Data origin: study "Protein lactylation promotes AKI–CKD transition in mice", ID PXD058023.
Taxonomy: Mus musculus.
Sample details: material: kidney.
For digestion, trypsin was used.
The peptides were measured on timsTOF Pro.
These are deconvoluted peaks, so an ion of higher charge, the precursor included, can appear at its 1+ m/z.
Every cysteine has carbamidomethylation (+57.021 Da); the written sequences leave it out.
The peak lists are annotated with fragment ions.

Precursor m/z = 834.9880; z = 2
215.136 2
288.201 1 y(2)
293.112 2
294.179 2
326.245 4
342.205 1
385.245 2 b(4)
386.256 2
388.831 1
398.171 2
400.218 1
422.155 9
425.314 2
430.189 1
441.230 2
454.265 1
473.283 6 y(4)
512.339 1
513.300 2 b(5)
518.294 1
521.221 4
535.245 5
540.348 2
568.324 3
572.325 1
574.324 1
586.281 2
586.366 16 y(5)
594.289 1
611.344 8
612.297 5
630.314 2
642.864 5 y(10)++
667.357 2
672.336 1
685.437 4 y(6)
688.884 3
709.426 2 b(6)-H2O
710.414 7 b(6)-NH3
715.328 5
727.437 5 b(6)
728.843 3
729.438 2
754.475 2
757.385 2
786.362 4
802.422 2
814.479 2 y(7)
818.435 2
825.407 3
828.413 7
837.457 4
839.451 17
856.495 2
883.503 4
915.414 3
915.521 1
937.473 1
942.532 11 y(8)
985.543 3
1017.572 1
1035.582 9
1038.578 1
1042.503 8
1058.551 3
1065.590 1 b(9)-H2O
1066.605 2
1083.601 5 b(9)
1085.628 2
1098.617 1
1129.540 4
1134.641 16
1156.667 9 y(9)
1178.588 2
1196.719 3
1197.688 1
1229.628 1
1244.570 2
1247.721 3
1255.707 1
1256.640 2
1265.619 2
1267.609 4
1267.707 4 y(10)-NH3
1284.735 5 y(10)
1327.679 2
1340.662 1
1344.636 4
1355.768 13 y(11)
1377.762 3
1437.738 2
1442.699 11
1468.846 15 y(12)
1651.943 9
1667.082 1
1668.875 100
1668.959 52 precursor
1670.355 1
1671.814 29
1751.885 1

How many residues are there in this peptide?
14 amino acid residues.

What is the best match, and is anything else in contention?
SLLAQK(hib)QEVLGQLR, 0.90

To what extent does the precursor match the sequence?
Calculated m/z: 834.9858; error: +2.7 ppm.

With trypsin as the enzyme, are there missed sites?
The peptide contains none.

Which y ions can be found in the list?
y2, y4, y5, y6, y7, y8, y9, y10, y11 and y12.

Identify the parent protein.
E3 ubiquitin-protein ligase TRIM56 (Trim56, Q80VI1), residues 265 to 278.